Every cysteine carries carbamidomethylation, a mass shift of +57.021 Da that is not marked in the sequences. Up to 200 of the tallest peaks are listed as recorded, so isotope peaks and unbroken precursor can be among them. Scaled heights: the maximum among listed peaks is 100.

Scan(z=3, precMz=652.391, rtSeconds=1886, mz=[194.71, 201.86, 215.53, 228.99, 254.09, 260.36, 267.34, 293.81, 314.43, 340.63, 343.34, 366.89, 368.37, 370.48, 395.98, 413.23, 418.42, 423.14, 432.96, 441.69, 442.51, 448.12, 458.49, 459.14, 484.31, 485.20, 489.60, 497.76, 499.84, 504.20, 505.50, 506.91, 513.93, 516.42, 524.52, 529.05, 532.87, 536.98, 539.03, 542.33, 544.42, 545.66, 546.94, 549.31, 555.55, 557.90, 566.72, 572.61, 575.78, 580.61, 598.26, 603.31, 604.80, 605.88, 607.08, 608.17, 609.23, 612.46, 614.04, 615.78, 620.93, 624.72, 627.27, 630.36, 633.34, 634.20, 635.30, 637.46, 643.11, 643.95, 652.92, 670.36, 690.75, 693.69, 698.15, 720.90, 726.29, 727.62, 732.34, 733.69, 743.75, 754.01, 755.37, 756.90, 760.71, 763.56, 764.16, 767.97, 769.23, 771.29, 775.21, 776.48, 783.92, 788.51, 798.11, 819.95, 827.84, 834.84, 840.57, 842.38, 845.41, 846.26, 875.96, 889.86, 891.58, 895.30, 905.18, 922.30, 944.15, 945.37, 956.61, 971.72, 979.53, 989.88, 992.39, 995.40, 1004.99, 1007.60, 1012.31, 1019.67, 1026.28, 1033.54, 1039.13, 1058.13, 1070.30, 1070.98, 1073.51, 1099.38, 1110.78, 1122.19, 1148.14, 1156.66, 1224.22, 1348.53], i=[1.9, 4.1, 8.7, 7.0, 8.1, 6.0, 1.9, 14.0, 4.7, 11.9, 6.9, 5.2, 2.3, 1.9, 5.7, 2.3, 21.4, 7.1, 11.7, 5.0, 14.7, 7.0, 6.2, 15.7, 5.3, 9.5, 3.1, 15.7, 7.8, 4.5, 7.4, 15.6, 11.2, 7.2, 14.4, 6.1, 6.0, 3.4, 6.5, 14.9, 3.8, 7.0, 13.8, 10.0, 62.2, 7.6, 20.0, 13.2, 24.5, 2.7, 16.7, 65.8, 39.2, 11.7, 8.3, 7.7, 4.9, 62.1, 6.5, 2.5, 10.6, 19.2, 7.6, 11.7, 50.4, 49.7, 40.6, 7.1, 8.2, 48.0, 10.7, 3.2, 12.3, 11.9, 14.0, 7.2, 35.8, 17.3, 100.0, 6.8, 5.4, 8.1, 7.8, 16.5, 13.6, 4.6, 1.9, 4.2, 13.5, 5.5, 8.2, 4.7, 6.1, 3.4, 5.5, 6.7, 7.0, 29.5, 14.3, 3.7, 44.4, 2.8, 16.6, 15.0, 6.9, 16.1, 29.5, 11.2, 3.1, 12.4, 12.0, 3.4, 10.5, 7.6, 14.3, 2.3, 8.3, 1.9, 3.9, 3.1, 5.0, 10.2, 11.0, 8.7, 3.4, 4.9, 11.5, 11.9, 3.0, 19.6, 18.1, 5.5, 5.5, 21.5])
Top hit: LDKSKGPIATVLVQSGTLK (confident)
Mods: none
Molecular formula: C87H155N23O27
Explained intensity: 25%
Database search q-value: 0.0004
Labelled peaks:
228.99  b2
546.94  b11-H2O^2+
555.55  b11^2+
612.46  b12^2+
633.34  y6
726.29  b7 or b14^2+
732.34  y7
756.90  y15^2+
845.41  y8
846.26  y8 iso1
905.18  b18^2+

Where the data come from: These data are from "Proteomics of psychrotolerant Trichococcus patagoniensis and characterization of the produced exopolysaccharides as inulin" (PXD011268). The analysed material came from Trichococcus patagoniensis. Sample conditions: strain: DSM 18806T; material: cells; treatment: growth at 0 °C; extract: French press lysate, in-gel tryptic digest; fraction: gel slice b. The enzyme used for digestion was trypsin. For these measurements the instrument was LTQ Orbitrap and fragmentation was done by CID. MS2 resolution: low (0.5 m/z tolerance).